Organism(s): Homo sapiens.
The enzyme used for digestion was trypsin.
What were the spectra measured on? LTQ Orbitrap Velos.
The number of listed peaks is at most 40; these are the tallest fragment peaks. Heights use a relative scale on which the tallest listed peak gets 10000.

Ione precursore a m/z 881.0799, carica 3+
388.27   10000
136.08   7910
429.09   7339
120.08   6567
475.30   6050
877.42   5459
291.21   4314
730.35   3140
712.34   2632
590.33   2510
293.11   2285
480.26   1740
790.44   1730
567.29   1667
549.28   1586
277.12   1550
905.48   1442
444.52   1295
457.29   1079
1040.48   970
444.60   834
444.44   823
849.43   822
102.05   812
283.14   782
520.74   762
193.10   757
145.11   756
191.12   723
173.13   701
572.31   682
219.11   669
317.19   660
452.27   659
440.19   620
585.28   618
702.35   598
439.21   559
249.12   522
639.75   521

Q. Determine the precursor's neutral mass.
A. The m/z less the proton mass (1.00728), all multiplied by 3, is 2640.218 Da.

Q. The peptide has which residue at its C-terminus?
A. It is lysine (K).

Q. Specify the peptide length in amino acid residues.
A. Length: 20 residues.

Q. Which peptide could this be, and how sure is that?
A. [+144.1021]-TAYSYFYEAFEGYDSIDSPK[+144.1021]
Confidence in the match: secure

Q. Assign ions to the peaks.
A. 291.21: y1; 388.27: y2; 475.30: y3; 590.33: y4; 790.44: y6; 905.48: y7; 317.19: b2; 480.26: b3; 567.29: b4; 730.35: b5; 877.42: b6; 1040.48: b7; 457.29: y3-H2O; 572.31: y4-H2O; 549.28: b4-H2O; 712.34: b5-H2O; 702.35: a5; 849.43: a6; 191.12: int AF-CO; 219.11: int AF; 249.12: int FE-CO; 277.12: int FE; 293.11: int YE; 102.05: Imm-E; 120.08: Imm-F; 136.08: Imm-Y; 145.11: whole tag

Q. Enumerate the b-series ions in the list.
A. b2, b3, b4, b5, b6 and b7.

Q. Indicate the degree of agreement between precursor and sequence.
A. Theoretical m/z 881.0790; mass error +1.0 ppm.

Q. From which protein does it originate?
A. 26S proteasome non-ATPase regulatory subunit 11 (PSMD11, O00231), residues 227 to 246.

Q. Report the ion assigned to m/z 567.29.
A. Peak at m/z 567.29, assigned b4: the first 4 residues (TAYS), charge 1+.